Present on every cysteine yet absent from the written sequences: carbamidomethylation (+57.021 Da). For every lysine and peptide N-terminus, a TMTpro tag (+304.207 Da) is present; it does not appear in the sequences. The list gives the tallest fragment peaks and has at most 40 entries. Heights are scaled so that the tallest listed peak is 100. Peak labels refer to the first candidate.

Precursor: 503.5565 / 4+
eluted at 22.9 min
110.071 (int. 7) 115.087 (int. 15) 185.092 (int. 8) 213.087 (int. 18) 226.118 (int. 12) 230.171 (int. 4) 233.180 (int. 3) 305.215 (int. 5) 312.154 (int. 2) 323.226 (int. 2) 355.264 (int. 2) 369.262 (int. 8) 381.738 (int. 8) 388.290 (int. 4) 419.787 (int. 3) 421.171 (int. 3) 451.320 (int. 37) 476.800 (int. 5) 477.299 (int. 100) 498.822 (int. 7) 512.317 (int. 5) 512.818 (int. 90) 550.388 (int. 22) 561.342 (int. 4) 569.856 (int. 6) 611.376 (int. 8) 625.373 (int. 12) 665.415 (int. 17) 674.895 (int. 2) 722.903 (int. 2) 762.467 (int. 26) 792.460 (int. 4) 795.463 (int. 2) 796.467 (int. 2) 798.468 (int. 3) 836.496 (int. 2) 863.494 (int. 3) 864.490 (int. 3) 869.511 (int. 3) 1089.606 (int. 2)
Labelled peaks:
  451.32 y1+
  550.39 y2+
  665.42 y3+
  762.47 y4+
  381.74 y4++
  369.26 b1++
  419.79 b2++
  477.30 b3++
  512.82 b4++
  561.34 b5++
  625.37 b6++
  722.90 b8-NH3++
  185.09 int. PD-CO
  213.09 int. PD
  226.12 int. PQ
  312.15 int. PDV
  305.22 whole tag
Peptide: KTDAPQPDVK (0.99)
PTMs: only the fixed ones | Matched intensity: 79% | Cleavages seen: 9 of 9 | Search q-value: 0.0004 | Protein: Calnexin (CANX, P27824) | Position in protein: 516-525 | Protein's organism: Homo sapiens | Residues whose order the peaks leave open: none

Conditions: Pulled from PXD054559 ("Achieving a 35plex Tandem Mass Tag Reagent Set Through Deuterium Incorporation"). The biological material was derived from Homo sapiens. Proteolysis: trypsin. Fragmentation = HCD.